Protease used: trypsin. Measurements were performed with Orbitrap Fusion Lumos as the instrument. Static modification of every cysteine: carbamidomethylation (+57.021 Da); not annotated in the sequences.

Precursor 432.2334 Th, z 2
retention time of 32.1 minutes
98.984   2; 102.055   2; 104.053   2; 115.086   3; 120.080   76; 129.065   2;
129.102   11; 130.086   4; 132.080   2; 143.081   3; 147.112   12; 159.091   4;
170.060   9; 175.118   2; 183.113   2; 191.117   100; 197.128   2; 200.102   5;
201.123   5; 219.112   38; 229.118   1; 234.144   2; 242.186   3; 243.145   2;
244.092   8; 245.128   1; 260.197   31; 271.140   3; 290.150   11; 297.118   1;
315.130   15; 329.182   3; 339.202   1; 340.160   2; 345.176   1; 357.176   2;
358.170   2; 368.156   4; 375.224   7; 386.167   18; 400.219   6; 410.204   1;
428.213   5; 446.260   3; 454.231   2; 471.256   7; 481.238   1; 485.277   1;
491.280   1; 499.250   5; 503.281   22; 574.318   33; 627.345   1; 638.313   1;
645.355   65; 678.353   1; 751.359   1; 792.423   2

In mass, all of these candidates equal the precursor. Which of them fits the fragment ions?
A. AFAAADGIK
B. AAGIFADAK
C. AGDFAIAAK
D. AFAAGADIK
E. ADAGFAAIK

AFAAGADIK (D). Compare the matched b and y ions: 8 for A, 4 for B, 4 for C, 10 for D and 5 for E.

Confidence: very strong, 99%
Peak labels:
147.112: y1
260.197: y2
375.224: y3
446.260: y4
503.281: y5
574.318: y6
645.355: y7
792.423: y8
219.112: b2
290.150: b3
129.102: y1-H2O
130.086: y1-NH3
242.186: y2-H2O
627.345: y7-H2O
191.117: a2
115.086: int AA-CO
129.065: int AG
143.081: int AA
200.102: int AAG
201.123: int DI-CO
229.118: int DI
244.092: int GAD
271.140: int AAGA
315.130: int AGAD
357.176: int GADI
120.080: imm. F